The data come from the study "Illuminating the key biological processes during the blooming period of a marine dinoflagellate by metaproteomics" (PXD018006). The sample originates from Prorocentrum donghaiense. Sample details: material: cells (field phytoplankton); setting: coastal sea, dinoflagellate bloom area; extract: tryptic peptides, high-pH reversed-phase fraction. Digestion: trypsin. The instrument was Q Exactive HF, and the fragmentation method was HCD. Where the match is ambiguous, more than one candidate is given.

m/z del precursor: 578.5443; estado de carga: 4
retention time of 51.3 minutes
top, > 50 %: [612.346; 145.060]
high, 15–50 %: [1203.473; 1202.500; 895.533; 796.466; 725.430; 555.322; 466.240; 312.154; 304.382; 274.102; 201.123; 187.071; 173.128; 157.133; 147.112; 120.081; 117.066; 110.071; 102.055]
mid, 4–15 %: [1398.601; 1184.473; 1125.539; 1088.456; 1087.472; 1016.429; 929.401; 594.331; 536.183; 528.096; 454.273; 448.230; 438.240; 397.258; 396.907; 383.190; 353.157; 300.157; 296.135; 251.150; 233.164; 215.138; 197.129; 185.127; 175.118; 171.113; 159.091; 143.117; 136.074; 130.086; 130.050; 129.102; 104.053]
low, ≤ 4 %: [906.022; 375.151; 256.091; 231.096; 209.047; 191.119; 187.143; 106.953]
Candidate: SGETEDHFLADLTVALGTGHLK (prob. 99%)
Modified residues: none | Elemental formula: C101H159N27O35 | Monoisotopic mass: 2310.1492 Da | Share of listed intensity explained: 80% | Cleavages seen: 14 of 21 | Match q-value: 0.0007 | Measured neutral mass: 2310.148 Da | Order taken from the database: S1-G2, E5-L9, L12-T13, H20-L21
Explained peaks: 147.112 = y1 +K; 397.258 = y3 +HL; 454.273 = y4 +G; 555.322 = y5 +T; 612.346 = y6 +G; 725.430 = y7 +L; 796.466 = y8 +A; 895.533 = y9 +V; 145.060 = b2 +SG; 274.102 = b3 +E; 375.151 = b4 +T; 1016.429 = b9; 1087.472 = b10 +A; 1202.500 = b11 +D; 129.102 = y1-H2O; 130.086 = y1-NH3; 594.331 = y6-H2O; 256.091 = b3-H2O; 1184.473 = b11-H2O; 1398.601 = b13-H2O; 117.066 = a2; 143.117 = internal VA-CO; 157.133 = internal LA-CO; 171.113 = internal VA; 173.128 = internal TV-CO; 185.127 = internal LA; 187.071 = internal GE; 187.143 = internal LT-CO; 197.129 = internal LT-H2O; 201.123 = internal TV; 215.138 = internal LT; 231.096 = internal ET; 251.150 = internal HL; 296.135 = internal TGH; 300.157 = internal LAD; 353.157 = internal GTGH; 102.055 = immonium E; 110.071 = immonium H; 120.081 = immonium F